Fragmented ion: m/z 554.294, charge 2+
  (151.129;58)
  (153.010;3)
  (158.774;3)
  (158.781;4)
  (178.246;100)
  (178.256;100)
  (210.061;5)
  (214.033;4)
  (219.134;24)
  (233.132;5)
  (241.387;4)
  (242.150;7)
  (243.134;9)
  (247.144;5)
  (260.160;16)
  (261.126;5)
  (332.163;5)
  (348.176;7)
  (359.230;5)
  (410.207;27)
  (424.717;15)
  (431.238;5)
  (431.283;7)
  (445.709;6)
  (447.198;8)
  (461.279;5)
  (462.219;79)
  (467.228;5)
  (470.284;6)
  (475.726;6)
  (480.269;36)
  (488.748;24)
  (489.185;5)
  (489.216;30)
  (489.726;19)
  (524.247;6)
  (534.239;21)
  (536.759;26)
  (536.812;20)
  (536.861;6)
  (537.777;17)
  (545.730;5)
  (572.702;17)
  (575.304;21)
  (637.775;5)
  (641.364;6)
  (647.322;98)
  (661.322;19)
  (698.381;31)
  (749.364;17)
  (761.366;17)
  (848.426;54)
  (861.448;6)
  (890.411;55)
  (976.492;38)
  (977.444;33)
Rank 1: FVYGGPQVQL
ID confidence: 0.99
Chemical formula: C53H78N12O14
Calculated mass: 1106.5760 Da
Bond coverage: 7 of 9
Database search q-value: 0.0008
Measured neutral mass: 1106.573 Da
Order not shown by the fragments: F1-V2, P6-Q7
Marked peaks:
260.160 → y2
359.230 → y3
641.364 → y6
698.381 → y7
861.448 → y8
247.144 → b2
410.207 → b3
467.228 → b4
524.247 → b5
749.364 → b7
848.426 → b8
976.492 → b9
242.150 → y2-H2O
243.134 → y2-NH3

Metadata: Sample source (organism): Homo sapiens. Proteolytic digestion was not part of the sample preparation. Fragmented using CID.